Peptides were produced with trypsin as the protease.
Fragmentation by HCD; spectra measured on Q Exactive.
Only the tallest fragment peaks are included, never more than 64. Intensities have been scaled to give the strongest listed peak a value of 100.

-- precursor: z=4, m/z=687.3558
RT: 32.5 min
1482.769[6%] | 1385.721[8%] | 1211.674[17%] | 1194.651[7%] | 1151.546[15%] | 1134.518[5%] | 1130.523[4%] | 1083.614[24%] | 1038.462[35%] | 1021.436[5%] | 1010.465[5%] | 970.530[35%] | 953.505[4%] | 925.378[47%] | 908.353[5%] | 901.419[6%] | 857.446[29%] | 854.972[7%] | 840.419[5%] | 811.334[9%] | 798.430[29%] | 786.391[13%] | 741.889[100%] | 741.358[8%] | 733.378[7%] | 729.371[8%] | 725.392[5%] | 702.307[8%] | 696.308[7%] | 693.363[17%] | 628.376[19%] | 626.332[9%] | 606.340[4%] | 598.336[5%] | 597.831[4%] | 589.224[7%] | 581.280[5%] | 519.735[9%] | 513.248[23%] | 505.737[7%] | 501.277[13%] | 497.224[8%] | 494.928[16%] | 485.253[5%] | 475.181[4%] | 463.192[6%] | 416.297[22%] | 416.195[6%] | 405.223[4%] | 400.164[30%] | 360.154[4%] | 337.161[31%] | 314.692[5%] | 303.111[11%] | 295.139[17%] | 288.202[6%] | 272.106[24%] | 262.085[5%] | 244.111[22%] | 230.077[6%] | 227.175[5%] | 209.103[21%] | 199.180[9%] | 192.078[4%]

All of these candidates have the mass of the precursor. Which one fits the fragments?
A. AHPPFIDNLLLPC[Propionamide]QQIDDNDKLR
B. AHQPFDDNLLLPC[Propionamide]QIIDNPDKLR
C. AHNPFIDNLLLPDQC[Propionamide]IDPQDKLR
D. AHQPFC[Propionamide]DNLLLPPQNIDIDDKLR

B

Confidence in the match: highly likely, 90%
Ions assigned: internal-LL-CO = 199.18, b2 = 209.10, internal-LL = 227.18, internal-DN = 230.08, internal-PC[Propionamide]-CO = 244.11, internal-PC[Propionamide] = 272.11, y2 = 288.20, internal-C[Propionamide]Q = 303.11, y5++ = 314.69, b3 = 337.16, internal-PFD = 360.15, internal-PC[Propionamide]Q = 400.16, internal-C[Propionamide]QI = 416.20, y3 = 416.30, b8++ = 463.19, internal-PFDD = 475.18, y12+++ = 494.93, internal-LPC[Propionamide]Q = 513.25, b9++ = 519.74, b5 = 581.28, internal-PFDDN = 589.22, y10-NH3++ = 597.83, y10-NH3++ isotope = 598.34, y10++ = 606.34, internal-PC[Propionamide]QII = 626.33, y5 = 628.38, y11++ = 693.36, b6 = 696.31, internal-PFDDNL = 702.31, y6-NH3 = 725.39, y12-NH3++ = 733.38, internal-PC[Propionamide]QIID = 741.36, y12++ = 741.89, y13++ = 798.43, b7 = 811.33, y7-NH3 = 840.42, y14++ = 854.97, y7 = 857.45, b8-NH3 = 908.35, b8 = 925.38, y8-NH3 = 953.51, y8 = 970.53, a9 = 1010.47, b9-NH3 = 1021.44, b9 = 1038.46, y9 = 1083.61, b10-NH3 = 1134.52, b10 = 1151.55, y10-NH3 = 1194.65, y10 = 1211.67, y11 = 1385.72, y12 = 1482.77